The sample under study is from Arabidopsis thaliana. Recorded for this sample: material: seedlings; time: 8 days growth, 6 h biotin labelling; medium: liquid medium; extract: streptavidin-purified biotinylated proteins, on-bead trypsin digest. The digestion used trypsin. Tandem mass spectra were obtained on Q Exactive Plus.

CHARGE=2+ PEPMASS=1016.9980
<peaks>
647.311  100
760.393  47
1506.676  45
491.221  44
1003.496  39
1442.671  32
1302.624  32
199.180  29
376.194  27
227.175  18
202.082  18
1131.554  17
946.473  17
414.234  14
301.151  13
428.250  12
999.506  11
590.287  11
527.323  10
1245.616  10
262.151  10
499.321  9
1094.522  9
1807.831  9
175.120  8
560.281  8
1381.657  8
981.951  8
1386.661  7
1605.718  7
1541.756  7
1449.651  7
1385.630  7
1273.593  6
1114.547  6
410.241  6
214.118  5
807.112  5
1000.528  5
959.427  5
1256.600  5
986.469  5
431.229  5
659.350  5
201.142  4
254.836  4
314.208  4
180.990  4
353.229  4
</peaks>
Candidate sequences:
* LISNVGM(ox)GNQGWIGVDNSR [99%]
Mods: oxidation on M7
Elemental formula: C85H137N27O29S
Monoisotopic mass: 2031.9796 Da
Error: +0.9 ppm
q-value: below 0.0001
Residues the ladder does not order: G8-N9
Explained peaks: {"y1+": 175.120, "a2+": 199.180, "int SN": 202.082, "int NV": 214.118, "b2+": 227.175, "y2+": 262.151, "int SNV": 301.151, "b3+": 314.208, "y3+": 376.194, "b4-H2O+": 410.241, "int ISNV": 414.234, "b4+": 428.250, "y4+": 491.221, "a5+": 499.321, "b5+": 527.323, "y5+": 590.287, "y6+": 647.311, "y7+": 760.393, "y8+": 946.473, "y9-NH3+": 986.469, "y9+": 1003.496, "y10+": 1131.554, "b12+": 1273.593, "y12+": 1302.624, "y14-CH4SO+": 1442.671, "y13+": 1449.651, "y14+": 1506.676}